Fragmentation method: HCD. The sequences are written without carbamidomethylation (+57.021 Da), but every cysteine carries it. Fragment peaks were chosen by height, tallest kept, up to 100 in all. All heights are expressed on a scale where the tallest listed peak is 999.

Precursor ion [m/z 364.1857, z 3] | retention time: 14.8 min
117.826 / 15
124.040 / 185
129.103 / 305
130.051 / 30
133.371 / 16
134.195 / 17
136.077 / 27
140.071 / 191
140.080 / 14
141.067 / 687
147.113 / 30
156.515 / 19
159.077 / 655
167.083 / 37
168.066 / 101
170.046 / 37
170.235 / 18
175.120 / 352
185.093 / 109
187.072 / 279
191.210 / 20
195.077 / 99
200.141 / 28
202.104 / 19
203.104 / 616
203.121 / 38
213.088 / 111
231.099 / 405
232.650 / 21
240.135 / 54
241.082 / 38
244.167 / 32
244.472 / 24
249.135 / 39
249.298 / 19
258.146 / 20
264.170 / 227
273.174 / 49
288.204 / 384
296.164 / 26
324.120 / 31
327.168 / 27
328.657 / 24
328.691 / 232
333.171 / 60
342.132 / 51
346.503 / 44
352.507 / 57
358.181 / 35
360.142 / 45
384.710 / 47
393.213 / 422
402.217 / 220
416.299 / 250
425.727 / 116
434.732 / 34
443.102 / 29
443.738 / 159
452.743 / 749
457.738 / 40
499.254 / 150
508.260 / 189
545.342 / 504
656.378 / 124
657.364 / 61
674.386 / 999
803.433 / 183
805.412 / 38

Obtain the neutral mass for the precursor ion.
It is 1089.535 Da, since (m/z − 1.00728) × 3 gives that value.

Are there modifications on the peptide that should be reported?
No, none.

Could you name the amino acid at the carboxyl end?
Arginine (R).

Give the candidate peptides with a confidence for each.
GETEEEKIR
Confidence in the match: secure
Could also be: none found

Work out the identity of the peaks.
{"674.386": "y5", "452.743": "y7²⁺", "159.077": "a2", "203.104": "internal-ET-CO", "545.342": "y4", "393.213": "y6-H2O²⁺", "231.099": "internal-ET", "288.204": "y2", "175.120": "y1", "187.072": "b2", "416.299": "y3", "328.691": "y5-H2O²⁺", "264.170": "y4-H2O²⁺", "402.217": "y6²⁺", "508.260": "y8-H2O²⁺", "803.433": "y6", "443.738": "y7-H2O²⁺", "656.378": "y5-H2O", "213.088": "internal-ET-H2O", "657.364": "y5-NH3", "240.135": "internal-EK-H2O", "342.132": "internal-ETE-H2O", "273.174": "y4²⁺", "360.142": "internal-ETE", "358.181": "parent-H2O³⁺", "200.141": "y3-NH3²⁺", "258.146": "internal-EK"}